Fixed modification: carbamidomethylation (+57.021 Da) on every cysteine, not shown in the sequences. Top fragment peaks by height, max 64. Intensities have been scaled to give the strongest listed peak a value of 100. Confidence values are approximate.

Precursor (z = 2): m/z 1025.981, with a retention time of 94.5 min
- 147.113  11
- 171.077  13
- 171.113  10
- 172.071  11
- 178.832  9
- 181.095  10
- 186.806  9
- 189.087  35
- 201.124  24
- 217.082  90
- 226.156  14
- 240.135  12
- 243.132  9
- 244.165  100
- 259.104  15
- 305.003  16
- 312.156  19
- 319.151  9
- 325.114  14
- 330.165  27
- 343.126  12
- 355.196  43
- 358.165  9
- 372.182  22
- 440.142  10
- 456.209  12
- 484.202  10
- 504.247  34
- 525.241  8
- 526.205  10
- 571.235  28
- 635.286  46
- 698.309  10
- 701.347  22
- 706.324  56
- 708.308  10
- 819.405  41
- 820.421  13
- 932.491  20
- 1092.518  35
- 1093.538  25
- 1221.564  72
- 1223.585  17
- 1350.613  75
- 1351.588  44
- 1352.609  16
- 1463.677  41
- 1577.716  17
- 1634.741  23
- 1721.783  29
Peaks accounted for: no ion series assigned
Best match: none found
Measured neutral mass: 2049.947 Da

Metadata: Protein digestion was performed with trypsin. How were the spectra acquired? On Q Exactive HF-X, using HCD.